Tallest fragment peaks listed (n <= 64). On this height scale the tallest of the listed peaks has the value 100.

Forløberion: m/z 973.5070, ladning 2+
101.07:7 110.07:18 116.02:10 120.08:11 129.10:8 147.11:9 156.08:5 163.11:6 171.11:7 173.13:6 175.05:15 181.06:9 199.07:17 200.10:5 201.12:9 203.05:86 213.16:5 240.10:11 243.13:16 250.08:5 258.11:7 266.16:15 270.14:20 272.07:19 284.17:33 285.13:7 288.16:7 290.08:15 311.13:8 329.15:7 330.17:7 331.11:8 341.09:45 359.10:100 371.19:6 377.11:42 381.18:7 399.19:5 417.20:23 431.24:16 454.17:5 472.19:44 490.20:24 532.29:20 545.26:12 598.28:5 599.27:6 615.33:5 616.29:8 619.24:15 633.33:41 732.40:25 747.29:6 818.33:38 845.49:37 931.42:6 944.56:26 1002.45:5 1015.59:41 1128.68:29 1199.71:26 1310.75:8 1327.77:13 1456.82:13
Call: [+42.0106]-C[+57.0215]SSLEQALAVLVTTFHK, almost certain, 99%
Chemical formula: C86H140N22O27S | Calculated monoisotopic mass: 1944.9979 Da | Bonds covered: 16 of 16 | Organism: Homo sapiens | Order not shown by the fragments: none
Peak assignments: 359.10 (b3-H2O), 203.05 (b1), 472.19 (b4-H2O), 377.11 (b3), 633.33 (y5), 1015.59 (y9), 818.33 (b7), 845.49 (y7), 284.17 (y2), 1128.68 (y10), 944.56 (y8), 1199.71 (y11), 732.40 (y6), 490.20 (b4), 417.20 (int(SSLE)), 270.14 (int(SSL-H2O)), 532.29 (y4), 272.07 (b2-H2O), 110.07 (imm. H), 243.13 (int(LE)), 431.24 (y3), 619.24 (b5), 266.16 (y2-H2O), 175.05 (a1), 290.08 (b2), 1327.77 (y12), 1456.82 (y13), 120.08 (imm. F), 240.10 (int(EQ-H2O)), 201.12 (int(SL)), 147.11 (y1), 129.10 (y1-H2O), 1310.75 (y12-NH3), 311.13 (int(EQA-H2O)), 330.17 (int(SLE)), 258.11 (int(EQ)), 101.07 (imm. Q), 285.13 (int(FH)), 288.16 (int(SSL)), 329.15 (int(EQA)), 171.11 (int(AV)), 371.19 (int(LEQ)), 747.29 (b6), 931.42 (b8), 173.13 (int(SL-CO)), 615.33 (y5-H2O), 213.16 (int(VL)), 1002.45 (b9), 200.10 (int(QA))

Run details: Sample origin: Homo sapiens. The study compares the proteins secreted by human tracheal/bronchial epithelial cells (hBEC) and small airway epithelial cells (hSAEC), with and without RSV infection. It profiles both culture supernatants and isolated exosomes. A workflow set up in telomerase-immortalized cells was then applied to three independently derived primary cultures. The fragmentation method was HCD.